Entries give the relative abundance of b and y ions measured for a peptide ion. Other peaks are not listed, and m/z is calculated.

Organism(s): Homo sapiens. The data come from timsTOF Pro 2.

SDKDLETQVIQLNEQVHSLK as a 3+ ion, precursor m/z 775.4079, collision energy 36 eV
260.1969 / 73 <y2>; 331.1612 / 25 <b3>; 347.2289 / 85 <y3>; 395.1849 / 50 <b7++>; 420.7323 / 36 <y7++>
446.1881 / 89 <b4>; 459.2142 / 70 <b8++>; 477.7538 / 47 <y8++>; 484.2878 / 93 <y4>; 508.7484 / 85 <b9++>
534.2958 / 36 <y9++>; 559.2722 / 79 <b5>; 565.2904 / 69 <b10++>; 583.3562 / 49 <y5>; 598.3251 / 50 <y10++>
629.3197 / 48 <b11++>; 654.8671 / 59 <y11++>; 688.3148 / 51 <b6>; 711.4148 / 51 <y6>; 742.8832 / 12 <b13++>
789.3625 / 22 <b7>; 807.4045 / 58 <b14++>; 818.9545 / 11 <y14++>; 840.4574 / 10 <y7>; 883.4758 / 21 <y15++>
917.4211 / 11 <b8>; 920.9680 / 11 <b16++>; 954.5003 / 65 <y8>; 989.4974 / 51 <b17++>; 997.5313 / 66 <y17++>
1016.4895 / 96 <b9>; 1033.0134 / 40 <b18++>; 1061.5787 / 55 <y18++>; 1067.5844 / 100 <y9>; 1129.5735 / 32 <b10>
1195.6429 / 62 <y10>; 1257.6321 / 34 <b11>; 1308.7271 / 32 <y11>; 1370.7162 / 57 <b12>; 1407.7954 / 22 <y12>

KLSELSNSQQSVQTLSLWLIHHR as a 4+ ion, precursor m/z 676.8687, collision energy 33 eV
312.1779 / 77 <y2>; 338.2061 / 33 <y5++>; 430.2296 / 52 <b8++>; 449.2368 / 19 <y3>; 458.2609 / 44 <b4>
558.2882 / 85 <b10++>; 562.3209 / 38 <y4>; 571.3450 / 64 <b5>; 587.8458 / 63 <y9++>; 638.3697 / 100 <y10++>
658.3770 / 18 <b6>; 675.4049 / 64 <y5>; 772.4199 / 15 <b7>; 859.4785 / 99 <y14++>; 861.4842 / 15 <y6>
974.5683 / 15 <y7>; 1061.6003 / 33 <y8>; 1403.7906 / 14 <y11>

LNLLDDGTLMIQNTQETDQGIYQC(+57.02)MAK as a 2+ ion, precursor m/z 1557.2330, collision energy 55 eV
509.2210 / 21 <y4>; 637.2796 / 23 <y5>; 684.3563 / 100 <b6>; 1199.6340 / 21 <b11>; 1314.5817 / 98 <y11>
1443.6243 / 50 <y12>

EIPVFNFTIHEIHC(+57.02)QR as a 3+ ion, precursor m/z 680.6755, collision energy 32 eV
357.1792 / 93 <y5++>; 421.7005 / 86 <y6++>; 439.2551 / 69 <b4>; 463.2082 / 14 <y3>; 490.2300 / 40 <y7++>
546.7720 / 64 <y8++>; 586.3235 / 14 <b5>; 597.2958 / 83 <y9++>; 600.2671 / 76 <y4>; 670.8300 / 68 <y10++>
713.3511 / 69 <y5>; 727.8515 / 100 <y11++>; 801.3857 / 90 <y12++>; 842.3937 / 50 <y6>; 899.4463 / 35 <y14++>
979.4526 / 14 <y7>; 1193.5844 / 29 <y9>

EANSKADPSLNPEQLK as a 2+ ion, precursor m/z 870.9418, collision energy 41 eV
388.2554 / 76 <y3>; 402.1619 / 18 <b4>; 517.2980 / 67 <y4>; 601.2940 / 88 <b6>; 614.3508 / 44 <y5>
716.3210 / 17 <b7>; 728.3937 / 86 <y6>; 900.4058 / 70 <b9>; 1013.4898 / 45 <b10>; 1025.5626 / 100 <y9>
1127.5327 / 15 <b11>; 1140.5895 / 58 <y10>; 1211.6266 / 35 <y11>; 1339.7216 / 41 <y12>; 1353.6281 / 83 <b13>
1426.7537 / 55 <y13>; 1481.6866 / 82 <b14>; 1594.7708 / 15 <b15>

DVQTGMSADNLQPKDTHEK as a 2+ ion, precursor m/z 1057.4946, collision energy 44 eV
343.1612 / 13 <b3>; 444.2089 / 18 <b4>; 757.3839 / 8 <y6>; 790.3400 / 43 <b8>; 854.4366 / 100 <y7>
905.3669 / 28 <b9>; 982.4952 / 34 <y8>; 1132.4939 / 13 <b11>; 1260.5525 / 6 <b12>; 1395.6863 / 14 <y12>

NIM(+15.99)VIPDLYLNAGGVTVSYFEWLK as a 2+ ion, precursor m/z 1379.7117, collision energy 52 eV
260.1969 / 48 <y2>; 375.1697 / 24 <b3>; 446.2762 / 45 <y3>; 474.2381 / 74 <b4>; 575.3188 / 12 <y4>
587.3221 / 100 <b5>; 799.4019 / 29 <b7>; 912.4859 / 18 <b8>; 972.4825 / 49 <y7>; 1071.5509 / 27 <y8>
1172.5986 / 12 <y9>; 1328.6885 / 13 <y11>; 1456.7471 / 14 <y13>; 1586.8247 / 11 <b15>; 1683.8741 / 45 <y15>

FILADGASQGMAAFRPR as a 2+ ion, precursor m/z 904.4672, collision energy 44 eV
374.2438 / 67 <b3>; 428.2728 / 24 <y3>; 445.2809 / 26 <b4>; 775.3985 / 34 <b8>; 903.4570 / 63 <b9>
905.4774 / 100 <y8>; 960.4785 / 11 <b10>; 1120.5680 / 30 <y10>; 1363.6536 / 11 <y13>